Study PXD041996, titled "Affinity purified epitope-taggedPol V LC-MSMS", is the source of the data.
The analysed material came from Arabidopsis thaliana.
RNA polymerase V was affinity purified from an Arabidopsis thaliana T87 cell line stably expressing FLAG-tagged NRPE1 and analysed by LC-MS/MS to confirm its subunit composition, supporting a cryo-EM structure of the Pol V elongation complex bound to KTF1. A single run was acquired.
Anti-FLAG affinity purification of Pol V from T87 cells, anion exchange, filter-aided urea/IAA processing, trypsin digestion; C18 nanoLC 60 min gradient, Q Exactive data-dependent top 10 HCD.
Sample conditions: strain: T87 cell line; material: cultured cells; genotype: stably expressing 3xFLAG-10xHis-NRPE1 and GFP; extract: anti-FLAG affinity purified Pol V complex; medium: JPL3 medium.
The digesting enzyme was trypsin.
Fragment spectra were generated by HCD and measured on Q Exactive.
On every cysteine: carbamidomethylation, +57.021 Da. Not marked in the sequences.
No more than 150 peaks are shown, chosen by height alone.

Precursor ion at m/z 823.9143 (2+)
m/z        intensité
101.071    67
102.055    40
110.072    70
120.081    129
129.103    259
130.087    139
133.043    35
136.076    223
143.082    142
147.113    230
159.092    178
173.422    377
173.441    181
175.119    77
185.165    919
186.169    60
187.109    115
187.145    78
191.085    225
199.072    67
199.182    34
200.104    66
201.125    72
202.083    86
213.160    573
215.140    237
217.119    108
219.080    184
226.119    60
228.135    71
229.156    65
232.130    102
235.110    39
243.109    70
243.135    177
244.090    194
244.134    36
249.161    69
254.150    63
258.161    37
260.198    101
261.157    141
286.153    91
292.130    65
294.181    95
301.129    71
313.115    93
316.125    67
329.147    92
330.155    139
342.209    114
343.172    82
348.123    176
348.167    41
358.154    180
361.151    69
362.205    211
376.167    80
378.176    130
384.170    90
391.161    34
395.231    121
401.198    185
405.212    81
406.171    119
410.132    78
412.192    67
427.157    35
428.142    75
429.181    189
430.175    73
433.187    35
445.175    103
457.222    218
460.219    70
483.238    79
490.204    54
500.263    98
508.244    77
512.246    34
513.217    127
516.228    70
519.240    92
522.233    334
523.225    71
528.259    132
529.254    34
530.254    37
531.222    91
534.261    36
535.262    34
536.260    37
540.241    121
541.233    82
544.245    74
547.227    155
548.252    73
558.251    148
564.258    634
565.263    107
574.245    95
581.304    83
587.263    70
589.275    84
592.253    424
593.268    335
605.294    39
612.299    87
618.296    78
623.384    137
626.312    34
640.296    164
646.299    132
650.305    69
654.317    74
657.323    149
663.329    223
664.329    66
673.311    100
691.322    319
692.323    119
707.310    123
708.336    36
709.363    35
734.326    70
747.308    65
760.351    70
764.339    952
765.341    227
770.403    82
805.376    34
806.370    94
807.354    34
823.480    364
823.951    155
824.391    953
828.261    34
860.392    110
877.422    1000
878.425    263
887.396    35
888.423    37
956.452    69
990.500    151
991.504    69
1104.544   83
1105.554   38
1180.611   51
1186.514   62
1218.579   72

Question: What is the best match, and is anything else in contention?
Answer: VIESNNILGNACTNK [99%]

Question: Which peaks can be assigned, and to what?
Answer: E immonium (102.055), y1-H2O (129.103), y1-NH3 (130.087), C(cam) immonium (133.043), y1 (147.113), a2 (185.165), a2 iso1 (186.169), b2 (213.160), int. GNA (243.109), y2-NH3 (244.134), y2 (261.157), int. SNN (316.125), b3 (342.209), y3 (362.205), y4 (522.233), y5 (593.268), b6-NH3 (640.296), b6 (657.323), y6 (707.310), y7-NH3 (747.308), y7 (764.339), y7 iso1 (765.341), b7 (770.403), y8-NH3 (860.392), y8 (877.422), y8 iso1 (878.425), y9 (990.500), y9 iso1 (991.504), y10 (1104.544), y10 iso1 (1105.554), y11 (1218.579)

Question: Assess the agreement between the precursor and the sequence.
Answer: That is an error of +2.8 ppm, since the calculated m/z is 823.9120.

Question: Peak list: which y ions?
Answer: y1, y2, y3, y4, y5, y6, y7, y8, y9, y10 and y11.

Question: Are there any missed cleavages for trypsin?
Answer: No site was missed.